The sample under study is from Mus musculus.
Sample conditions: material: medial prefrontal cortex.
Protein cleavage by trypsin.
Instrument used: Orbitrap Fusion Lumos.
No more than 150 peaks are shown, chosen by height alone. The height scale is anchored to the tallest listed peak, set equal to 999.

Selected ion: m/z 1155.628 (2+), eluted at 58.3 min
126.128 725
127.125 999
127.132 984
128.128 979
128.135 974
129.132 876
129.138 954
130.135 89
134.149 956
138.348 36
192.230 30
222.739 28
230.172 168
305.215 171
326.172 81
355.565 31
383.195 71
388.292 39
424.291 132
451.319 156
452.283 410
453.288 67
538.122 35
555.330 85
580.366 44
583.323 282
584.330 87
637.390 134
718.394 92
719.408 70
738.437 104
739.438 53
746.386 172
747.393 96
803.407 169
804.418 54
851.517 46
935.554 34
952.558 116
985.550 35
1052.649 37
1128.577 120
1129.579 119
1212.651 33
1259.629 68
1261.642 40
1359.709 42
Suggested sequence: [TMTpro]-FMYGPLDMVTLTGEK[TMTpro] (99%)
Molecular formula: C93[13C]14H170N18[15N]4O29S2
Intensity explained: 94%
Cleavages seen: 12 of 14
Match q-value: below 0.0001
Precursor neutral mass: 2309.241 Da
Order taken from the database: P5-D7
Peak assignments: 451.319 -> y1 | 580.366 -> y2 | 637.390 -> y3 | 738.437 -> y4 | 851.517 -> y5 | 952.558 -> y6 | 452.283 -> b1 | 583.323 -> b2 | 746.386 -> b3 | 803.407 -> b4 | 1128.577 -> b7 | 1259.629 -> b8 | 935.554 -> y6-NH3 | 424.291 -> a1 | 555.330 -> a2 | 718.394 -> a3 | 326.172 -> PLD internal | 383.195 -> GPLD internal | 305.215 -> whole tag | 126.128 -> tag reporter | 127.125 -> tag reporter | 127.132 -> tag reporter | 128.128 -> tag reporter | 128.135 -> tag reporter | 129.132 -> tag reporter | 129.138 -> tag reporter | 130.135 -> tag reporter | 134.149 -> tag reporter | 453.288 -> b1 iso1 | 584.330 -> b2 iso1 | 739.438 -> y4 iso1 | 747.393 -> b3 iso1 | 1129.579 -> b7 iso1